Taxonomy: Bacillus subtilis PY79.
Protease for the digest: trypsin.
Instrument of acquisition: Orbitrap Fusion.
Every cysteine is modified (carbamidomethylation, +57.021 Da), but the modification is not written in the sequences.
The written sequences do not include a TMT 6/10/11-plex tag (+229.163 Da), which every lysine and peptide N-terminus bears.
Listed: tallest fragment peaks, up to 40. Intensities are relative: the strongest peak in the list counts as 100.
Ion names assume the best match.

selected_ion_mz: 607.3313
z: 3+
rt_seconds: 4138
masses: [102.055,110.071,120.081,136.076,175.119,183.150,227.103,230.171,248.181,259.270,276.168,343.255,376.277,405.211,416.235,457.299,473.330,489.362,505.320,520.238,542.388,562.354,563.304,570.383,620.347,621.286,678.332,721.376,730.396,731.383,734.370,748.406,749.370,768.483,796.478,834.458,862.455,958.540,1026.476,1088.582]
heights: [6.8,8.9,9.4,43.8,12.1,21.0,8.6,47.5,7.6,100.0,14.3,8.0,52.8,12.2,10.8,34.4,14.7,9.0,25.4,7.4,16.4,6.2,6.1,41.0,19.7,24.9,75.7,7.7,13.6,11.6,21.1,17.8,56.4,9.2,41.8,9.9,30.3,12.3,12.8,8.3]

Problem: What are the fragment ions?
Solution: 376.277 -> y_1 +K; 505.320 -> y_2 +E; 620.347 -> y_3 +D; 748.406 -> y_4 +Q; 958.540 -> y_6 +PI; 416.235 -> b_2 +AD; 563.304 -> b_3 +F; 678.332 -> b_4 +D; 749.370 -> b_5 +A; 862.455 -> b_6 +L; 730.396 -> y_4-18; 731.383 -> y_4-17; 721.376 -> a_5; 834.458 -> a_6; 102.055 -> immonium E; 120.081 -> immonium F; 230.171 -> tag ion

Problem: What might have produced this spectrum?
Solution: ADFDALPIQDEK
Chance of being right: 99%
Close rivals: none
Further peaks fit a co-eluting peptide: LNLPEYEITDETR, charge 3, m/z 607.99; its peaks: 175.119 -> y_1; 276.168 -> y_2; 405.211 -> y_3; 457.299 -> b_2; 520.238 -> y_4; 570.383 -> b_3; 621.286 -> y_5; 734.370 -> y_6; 796.478 -> b_5; 1026.476 -> y_8; 1088.582 -> b_7